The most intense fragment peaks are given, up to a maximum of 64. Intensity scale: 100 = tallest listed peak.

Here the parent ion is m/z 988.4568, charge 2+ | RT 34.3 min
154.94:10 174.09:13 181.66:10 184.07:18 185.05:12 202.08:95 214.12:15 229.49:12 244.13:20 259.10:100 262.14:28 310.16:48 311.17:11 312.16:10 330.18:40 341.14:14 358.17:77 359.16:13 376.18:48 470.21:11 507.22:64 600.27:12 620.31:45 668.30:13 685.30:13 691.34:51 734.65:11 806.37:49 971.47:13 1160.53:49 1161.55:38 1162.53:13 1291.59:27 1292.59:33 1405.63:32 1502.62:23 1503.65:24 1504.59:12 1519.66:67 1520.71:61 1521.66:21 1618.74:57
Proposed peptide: NSGVVNNMK[Biotin]DALMNDK (prob. 90%)
PTMs: biotinylation on K9
Theoretical neutral mass: 1974.8962 Da
Matched intensity: 75%
Backbone bonds with an ion: 13 of 15
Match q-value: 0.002
Precursor neutral mass: 1974.899 Da
Order not shown by the fragments: N1-S2, D15-K16
Matched peaks:
- a2, 174.09
- b2-H2O, 184.07
- b2-NH3, 185.05
- b2, 202.08
- internal-VN, 214.12
- y2-H2O, 244.13
- b3, 259.10
- y2, 262.14
- a4, 330.18
- b4-NH3, 341.14
- b4, 358.17
- y3-NH3, 359.16
- y3, 376.18
- internal-K[Biotin]D, 470.21
- y4, 507.22
- internal-NMK[Biotin], 600.27
- y5, 620.31
- b7-NH3, 668.30
- y6, 691.34
- y7, 806.37
- y8, 1160.53
- y9, 1291.59
- y9 13C, 1292.59
- y10, 1405.63
- y11, 1519.66
- y12, 1618.74

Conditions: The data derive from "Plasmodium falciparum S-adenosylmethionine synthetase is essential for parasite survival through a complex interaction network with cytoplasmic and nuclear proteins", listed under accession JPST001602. Sample conditions: organism: Plasmodium falciparum; strain: NF54; extract: streptavidin pull-down of biotinylated proteins; method: nanoLC-MS/MS Orbitrap Exploris 480 DDA positive mode. Peptides were produced with trypsin as the protease. The technique used to fragment the peptides was HCD.